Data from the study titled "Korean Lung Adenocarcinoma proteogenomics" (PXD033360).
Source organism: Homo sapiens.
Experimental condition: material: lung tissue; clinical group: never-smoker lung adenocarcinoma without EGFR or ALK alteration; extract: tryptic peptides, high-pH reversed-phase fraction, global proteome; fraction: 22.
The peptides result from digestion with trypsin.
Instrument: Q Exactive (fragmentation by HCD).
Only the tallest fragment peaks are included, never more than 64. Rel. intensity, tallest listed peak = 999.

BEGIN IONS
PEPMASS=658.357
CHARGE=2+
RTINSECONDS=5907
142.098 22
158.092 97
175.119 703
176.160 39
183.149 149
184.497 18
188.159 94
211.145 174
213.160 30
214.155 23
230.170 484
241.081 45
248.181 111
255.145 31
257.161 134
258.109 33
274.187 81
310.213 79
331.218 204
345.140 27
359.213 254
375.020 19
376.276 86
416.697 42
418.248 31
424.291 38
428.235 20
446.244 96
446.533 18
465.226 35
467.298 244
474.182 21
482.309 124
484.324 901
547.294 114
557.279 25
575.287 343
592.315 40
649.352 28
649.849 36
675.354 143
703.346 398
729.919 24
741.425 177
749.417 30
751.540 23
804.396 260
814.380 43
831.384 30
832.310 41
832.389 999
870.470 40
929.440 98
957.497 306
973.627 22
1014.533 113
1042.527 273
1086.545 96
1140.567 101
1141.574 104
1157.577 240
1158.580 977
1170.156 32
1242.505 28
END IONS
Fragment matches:
158.092  y1-NH3+
175.119  y1+
183.149  internal PL-CO
211.145  internal PL
213.160  internal LV
230.170  tag ion
257.161  y2-NH3+
258.109  internal EQ
274.187  y2+
310.213  internal PLV
331.218  a1+
345.140  internal SEQ
359.213  b1+
418.248  a2+
428.235  b2-H2O+
446.244  b2+
467.298  y4-NH3+
474.182  internal SEQE
484.324  y4+
547.294  a3+
557.279  b3-H2O+
575.287  b3+
649.352  prec-H2O++
649.849  prec-NH3++
675.354  a4+
703.346  b4+
741.425  y6+
804.396  a5+
814.380  b5-H2O+
832.389  b5+
870.470  y7+
929.440  b6+
957.497  y8+
1014.533  a7+
1042.527  b7+
Potential peptides:
  [+229.1629]-ESEQEPLVR	secure
Mods: a TMT 6/10/11-plex tag on the N-terminus
Elemental formula: C53[13C]4H95N14[15N]O20
Calculated mass: 1314.6982 Da
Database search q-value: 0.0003
Organism: Homo sapiens
Precursor neutral mass: 1314.699 Da